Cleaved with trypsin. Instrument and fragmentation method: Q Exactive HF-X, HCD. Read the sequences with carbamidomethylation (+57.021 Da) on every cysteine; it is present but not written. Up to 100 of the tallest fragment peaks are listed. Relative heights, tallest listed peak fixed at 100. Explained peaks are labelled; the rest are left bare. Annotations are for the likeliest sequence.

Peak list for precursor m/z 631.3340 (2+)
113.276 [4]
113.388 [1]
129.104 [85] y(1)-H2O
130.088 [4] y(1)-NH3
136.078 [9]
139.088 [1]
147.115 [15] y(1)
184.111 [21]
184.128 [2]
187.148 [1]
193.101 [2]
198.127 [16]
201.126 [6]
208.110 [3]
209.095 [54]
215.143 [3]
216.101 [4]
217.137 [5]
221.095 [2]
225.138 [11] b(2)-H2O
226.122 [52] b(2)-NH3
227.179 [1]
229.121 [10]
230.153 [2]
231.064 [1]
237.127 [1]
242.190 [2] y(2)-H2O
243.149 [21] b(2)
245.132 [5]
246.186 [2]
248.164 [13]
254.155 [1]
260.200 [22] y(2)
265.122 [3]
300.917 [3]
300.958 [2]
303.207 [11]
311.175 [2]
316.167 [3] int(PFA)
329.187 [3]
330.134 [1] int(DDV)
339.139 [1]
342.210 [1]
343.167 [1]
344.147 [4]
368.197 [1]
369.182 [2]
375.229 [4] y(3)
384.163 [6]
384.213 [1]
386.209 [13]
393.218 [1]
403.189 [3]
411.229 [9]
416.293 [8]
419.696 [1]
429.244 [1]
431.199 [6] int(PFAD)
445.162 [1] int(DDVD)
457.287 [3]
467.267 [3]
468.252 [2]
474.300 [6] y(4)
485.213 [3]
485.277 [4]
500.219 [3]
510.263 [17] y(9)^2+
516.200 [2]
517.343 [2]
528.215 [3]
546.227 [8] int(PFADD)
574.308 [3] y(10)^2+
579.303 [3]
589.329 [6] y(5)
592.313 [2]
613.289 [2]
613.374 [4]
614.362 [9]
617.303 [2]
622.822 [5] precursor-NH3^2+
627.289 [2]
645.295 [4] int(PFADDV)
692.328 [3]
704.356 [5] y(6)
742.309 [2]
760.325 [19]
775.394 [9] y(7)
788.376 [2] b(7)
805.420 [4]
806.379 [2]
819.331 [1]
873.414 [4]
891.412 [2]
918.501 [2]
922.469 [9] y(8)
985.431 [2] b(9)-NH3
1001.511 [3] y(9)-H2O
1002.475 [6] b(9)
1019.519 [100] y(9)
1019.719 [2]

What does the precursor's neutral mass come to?
The expression (m/z − 1.00728) × 2 evaluates to 1260.653 Da.

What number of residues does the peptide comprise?
The peptide has 11 residues.

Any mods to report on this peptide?
No reportable modification.

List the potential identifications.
{"NKPFADDVDLK": "very high, 99%"}

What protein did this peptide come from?
ATP-dependent zinc metalloprotease FtsH (ftsH, A0A1D2KGM4, Brochothrix thermosphacta), residues 357 to 367.

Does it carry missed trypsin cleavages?
It has none.

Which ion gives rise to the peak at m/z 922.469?
Ion: y(8). m/z: 922.469. Corresponds to the last 8 residues (FADDVDLK), charge 1+.